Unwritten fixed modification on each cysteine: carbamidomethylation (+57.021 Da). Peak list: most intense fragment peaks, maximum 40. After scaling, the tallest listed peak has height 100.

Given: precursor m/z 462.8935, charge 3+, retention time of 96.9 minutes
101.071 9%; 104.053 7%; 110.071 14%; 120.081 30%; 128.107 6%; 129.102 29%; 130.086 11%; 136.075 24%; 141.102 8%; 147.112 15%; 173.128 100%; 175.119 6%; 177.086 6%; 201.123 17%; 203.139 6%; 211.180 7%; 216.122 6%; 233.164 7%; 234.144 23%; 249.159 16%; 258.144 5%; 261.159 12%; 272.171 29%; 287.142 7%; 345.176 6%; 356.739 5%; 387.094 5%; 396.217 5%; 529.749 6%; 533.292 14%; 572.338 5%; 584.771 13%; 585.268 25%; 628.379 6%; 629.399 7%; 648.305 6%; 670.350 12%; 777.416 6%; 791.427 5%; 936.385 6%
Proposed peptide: SLQDCLHGIESK 0.99
Modified residues: only the fixed ones
Elemental formula: C57H95N17O21S
Theoretical neutral mass: 1385.6609 Da
Explained intensity: 56%
Backbone bonds with an ion: 6 of 11
Source protein: Cleavage and polyadenylation specificity factor subunit 6 (CPSF6, Q16630)
Residues: 472-483
Protein's organism: Homo sapiens
Order taken from the database: S1-L2, D4-L6, G8-E10
Peak labels: 173.128 a2; 129.102 y1-H2O; 585.268 y10-NH3²⁺; 234.144 y2; 201.123 b2; 147.112 y1; 110.071 imm H; 533.292 y5; 584.771 y10-H2O²⁺; 670.350 y6; 130.086 y1-NH3; 101.071 imm Q; 345.176 y3-H2O; 529.749 y9²⁺; 258.144 y5-H2O²⁺

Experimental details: This one is from Homo sapiens. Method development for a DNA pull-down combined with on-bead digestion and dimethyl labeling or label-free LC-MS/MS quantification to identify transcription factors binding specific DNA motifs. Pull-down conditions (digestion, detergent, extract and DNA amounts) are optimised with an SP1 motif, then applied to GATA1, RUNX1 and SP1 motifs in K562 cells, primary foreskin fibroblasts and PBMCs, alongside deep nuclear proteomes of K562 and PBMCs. The sample: strain: K562; treatment: none (nuclear proteome); extract: nuclear extract, FASP digest; method: label-free, UPS2 spike-in. The method of fragmentation was HCD.